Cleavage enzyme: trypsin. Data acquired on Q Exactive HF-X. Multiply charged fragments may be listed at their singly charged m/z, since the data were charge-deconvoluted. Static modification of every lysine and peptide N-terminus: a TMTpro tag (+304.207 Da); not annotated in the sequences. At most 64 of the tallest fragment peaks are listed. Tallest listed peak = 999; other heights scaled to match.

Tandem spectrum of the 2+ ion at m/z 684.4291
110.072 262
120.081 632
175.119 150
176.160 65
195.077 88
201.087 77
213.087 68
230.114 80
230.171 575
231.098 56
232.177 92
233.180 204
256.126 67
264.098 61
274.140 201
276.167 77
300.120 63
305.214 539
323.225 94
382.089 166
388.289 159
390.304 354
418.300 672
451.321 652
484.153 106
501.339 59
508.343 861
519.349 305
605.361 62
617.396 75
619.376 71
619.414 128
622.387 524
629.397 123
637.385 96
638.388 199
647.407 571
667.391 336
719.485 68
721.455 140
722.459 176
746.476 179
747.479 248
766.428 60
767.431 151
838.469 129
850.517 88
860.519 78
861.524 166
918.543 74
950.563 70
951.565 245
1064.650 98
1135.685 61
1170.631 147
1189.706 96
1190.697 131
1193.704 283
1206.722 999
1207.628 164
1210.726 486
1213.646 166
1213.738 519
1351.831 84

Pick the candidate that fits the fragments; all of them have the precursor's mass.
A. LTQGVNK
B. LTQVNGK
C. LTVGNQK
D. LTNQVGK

B, which is LTQVNGK.

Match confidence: confident
What each peak is: 305.214 (whole tag), 390.304 (a1), 418.300 (b1), 451.321 (y1), 501.339 (b2-H2O), 508.343 (y2), 519.349 (b2), 605.361 (y3-NH3), 619.414 (a3), 622.387 (y3), 629.397 (b3-H2O), 647.407 (b3), 721.455 (y4), 746.476 (b4), 860.519 (b5), 950.563 (y6)